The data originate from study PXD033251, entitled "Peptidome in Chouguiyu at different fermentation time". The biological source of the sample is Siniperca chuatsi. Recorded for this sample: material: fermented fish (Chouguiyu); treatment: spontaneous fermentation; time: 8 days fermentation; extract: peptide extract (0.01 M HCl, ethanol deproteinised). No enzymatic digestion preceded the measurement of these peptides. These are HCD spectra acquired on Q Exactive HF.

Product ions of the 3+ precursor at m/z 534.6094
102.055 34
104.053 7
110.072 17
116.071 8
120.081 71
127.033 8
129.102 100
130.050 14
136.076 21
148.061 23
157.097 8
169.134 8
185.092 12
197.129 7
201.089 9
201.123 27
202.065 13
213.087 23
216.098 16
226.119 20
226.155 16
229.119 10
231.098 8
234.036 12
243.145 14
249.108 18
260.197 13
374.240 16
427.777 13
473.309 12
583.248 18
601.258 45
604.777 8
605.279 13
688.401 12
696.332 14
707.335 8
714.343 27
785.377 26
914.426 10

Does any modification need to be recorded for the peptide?
No.

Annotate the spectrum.
y2 +KL at 260.197, y3 +N at 374.240, y4 +V at 473.309, y6 +SQ at 688.401, b5 at 601.258, b6 +I at 714.343, b7 +A at 785.377, b8 +E at 914.426, b5-H2O at 583.248, b6-H2O at 696.332, a1 at 102.055, a2 at 231.098

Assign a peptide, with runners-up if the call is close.
- EERADIAESQVNKL - 0.99

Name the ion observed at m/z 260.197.
m/z 260.197 is assigned as y2, that is, the last 2 residues (KL), charge 1+.

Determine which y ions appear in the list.
y2, y3, y4 and y6.

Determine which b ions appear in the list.
b5, b6, b7 and b8.

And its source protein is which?
Slow skeletal muscle myosin heavy chain isoform 1 (V5RFJ8), residues 1911 to 1924; the same sequence is also encoded elsewhere (other genes: 1).